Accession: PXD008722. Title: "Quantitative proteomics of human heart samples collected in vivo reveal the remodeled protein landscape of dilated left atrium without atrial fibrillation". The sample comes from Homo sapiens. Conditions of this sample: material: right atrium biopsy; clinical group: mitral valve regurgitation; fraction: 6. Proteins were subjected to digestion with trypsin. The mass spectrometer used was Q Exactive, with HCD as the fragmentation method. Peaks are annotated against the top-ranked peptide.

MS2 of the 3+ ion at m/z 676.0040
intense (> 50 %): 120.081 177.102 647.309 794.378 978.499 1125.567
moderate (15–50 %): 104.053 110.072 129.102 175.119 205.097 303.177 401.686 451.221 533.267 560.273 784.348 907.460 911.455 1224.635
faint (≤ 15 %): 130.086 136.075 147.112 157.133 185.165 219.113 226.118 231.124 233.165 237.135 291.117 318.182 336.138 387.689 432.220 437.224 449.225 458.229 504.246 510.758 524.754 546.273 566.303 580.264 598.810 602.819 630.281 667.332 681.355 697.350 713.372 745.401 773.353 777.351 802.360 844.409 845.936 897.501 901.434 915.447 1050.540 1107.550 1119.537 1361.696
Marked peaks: 104.053 immonium M; 110.072 immonium H; 120.081 immonium F; 175.119 y1; 177.102 a2; 205.097 b2; 219.113 internal FA; 237.135 internal HV; 303.177 y2; 318.182 internal VFA; 336.138 b3; 401.686 b7++; 432.220 y3; 451.221 b8++; 524.754 b9++; 533.267 y4; 560.273 b10++; 630.281 y5-NH3; 647.309 y5; 681.355 y11++; 745.401 y12++; 777.351 y6-NH3; 784.348 b7-H2O; 794.378 y6; 802.360 b7; 845.936 y14++; 901.434 b8; 907.460 y7; 911.455 y15++; 978.499 y8; 1107.550 y9-H2O; 1119.537 b10; 1125.567 y9; 1224.635 y10; 1361.696 y11
Match: GFMSNKHVFAIFNTEQR (secure)
Mods: none
Molecular formula: C91H136N26O25S
Matched intensity: 77%
Source protein: Dynamin-2 (DNM2, P50570)
Residues: 578-594
Neutral mass: 2024.990 Da